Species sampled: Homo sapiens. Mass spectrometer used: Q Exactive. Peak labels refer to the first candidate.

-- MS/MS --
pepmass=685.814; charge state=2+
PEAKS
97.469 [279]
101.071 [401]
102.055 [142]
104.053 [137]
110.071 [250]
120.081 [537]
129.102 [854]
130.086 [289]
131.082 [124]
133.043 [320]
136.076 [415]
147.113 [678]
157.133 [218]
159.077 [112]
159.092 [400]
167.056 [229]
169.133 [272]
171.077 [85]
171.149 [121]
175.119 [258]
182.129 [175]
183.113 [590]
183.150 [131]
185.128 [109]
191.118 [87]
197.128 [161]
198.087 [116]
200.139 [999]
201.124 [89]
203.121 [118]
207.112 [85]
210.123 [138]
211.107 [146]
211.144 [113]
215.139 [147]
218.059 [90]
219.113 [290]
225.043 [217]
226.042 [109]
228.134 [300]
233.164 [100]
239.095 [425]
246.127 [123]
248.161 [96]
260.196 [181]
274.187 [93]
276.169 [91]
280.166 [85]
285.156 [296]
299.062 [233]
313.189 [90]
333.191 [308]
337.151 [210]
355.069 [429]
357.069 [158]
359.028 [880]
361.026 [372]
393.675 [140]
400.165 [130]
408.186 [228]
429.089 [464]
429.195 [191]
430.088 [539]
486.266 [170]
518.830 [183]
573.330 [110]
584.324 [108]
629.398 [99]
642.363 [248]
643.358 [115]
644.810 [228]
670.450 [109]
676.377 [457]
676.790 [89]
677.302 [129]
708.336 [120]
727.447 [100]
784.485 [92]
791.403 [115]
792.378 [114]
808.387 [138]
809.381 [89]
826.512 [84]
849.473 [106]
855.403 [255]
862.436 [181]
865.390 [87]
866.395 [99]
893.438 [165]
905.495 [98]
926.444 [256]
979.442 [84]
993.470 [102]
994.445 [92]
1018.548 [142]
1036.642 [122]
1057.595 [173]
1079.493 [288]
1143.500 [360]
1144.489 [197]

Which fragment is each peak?
a2	200.139
y1-H2O	129.102
y1	147.113
immonium F	120.081
a1	101.071
immonium W	159.092
y9	1143.500
immonium C(cam)	133.043
y2	333.191
b2	228.134
b3	285.156
y1-NH3	130.086
y9-CH4SO	1079.493
y7	926.444
y6	855.403
y9 M+1	1144.489
y7-CH4SO	862.436
b2-NH3	211.107
b2-H2O	210.123
immonium M	104.053
p-NH3(2+)	677.302
y5	708.336
y6-CH4SO	791.403

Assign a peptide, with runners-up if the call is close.
QVGC(+57.02)AFDM(+15.99)LWK - 99%

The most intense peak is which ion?
m/z 200.139 corresponds to a2, i.e. the first 2 residues (QV), charge 1+, minus CO.

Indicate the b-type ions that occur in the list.
b2 and b3.

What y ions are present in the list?
y1, y2, y5, y6, y7 and y9.